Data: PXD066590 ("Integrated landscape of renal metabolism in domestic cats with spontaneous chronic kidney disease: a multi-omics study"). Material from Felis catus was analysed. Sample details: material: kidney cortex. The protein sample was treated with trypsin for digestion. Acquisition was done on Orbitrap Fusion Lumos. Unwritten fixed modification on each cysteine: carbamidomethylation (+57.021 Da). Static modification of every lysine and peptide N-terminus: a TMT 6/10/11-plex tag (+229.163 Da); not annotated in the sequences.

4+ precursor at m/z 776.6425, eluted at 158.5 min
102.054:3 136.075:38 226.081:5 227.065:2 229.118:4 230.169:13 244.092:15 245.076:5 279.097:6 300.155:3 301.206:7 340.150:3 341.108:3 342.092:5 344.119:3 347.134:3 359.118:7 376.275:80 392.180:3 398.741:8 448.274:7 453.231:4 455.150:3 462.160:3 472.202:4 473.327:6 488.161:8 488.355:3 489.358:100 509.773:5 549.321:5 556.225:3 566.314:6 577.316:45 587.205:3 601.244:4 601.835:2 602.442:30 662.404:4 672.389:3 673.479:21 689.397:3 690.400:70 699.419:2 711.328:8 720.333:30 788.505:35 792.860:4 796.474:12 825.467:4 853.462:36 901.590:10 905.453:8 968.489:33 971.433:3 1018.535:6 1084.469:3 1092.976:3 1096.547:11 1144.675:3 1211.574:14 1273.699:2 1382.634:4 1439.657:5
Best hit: AFELYDQDGNGYIDENELDALLK (0.99)
Molecular formula: C133[13C]8H213N29[15N]2O47; Monoisotopic mass: 3102.5439 Da; Precursor mass error: -1.0 ppm; Bonds covered: 17 of 22; Source protein: Calbindin (CALB1, A0ABI7YP69); Protein's organism: Felis catus; Order not fixed by the main ion series: G9-N10, Y12-E15, N16-E17
Labelled peaks: 102.054 = E immonium, 136.075 = Y immonium, 227.065 = int DE-H2O, 229.118 = int ID, 230.169 = intact tag, 244.092 = int DQ, 245.076 = int DE, 279.097 = int YD, 300.155 = int LDA, 301.206 = b1, 344.119 = int DGNG, 359.118 = int DQD, 376.275 = y1, 392.180 = int LYD, 448.274 = b2, 472.202 = int IDEN, 488.161 = int DENE, 489.358 = y2, 549.321 = a3, 577.316 = b3, 602.442 = y3, 662.404 = a4, 672.389 = b4-H2O, 673.479 = y4, 690.400 = b4, 788.505 = y5, 825.467 = a5, 853.462 = b5, 901.590 = y6, 968.489 = b6, 1096.547 = b7, 1144.675 = y8, 1211.574 = b8, 1382.634 = b10, 1439.657 = b11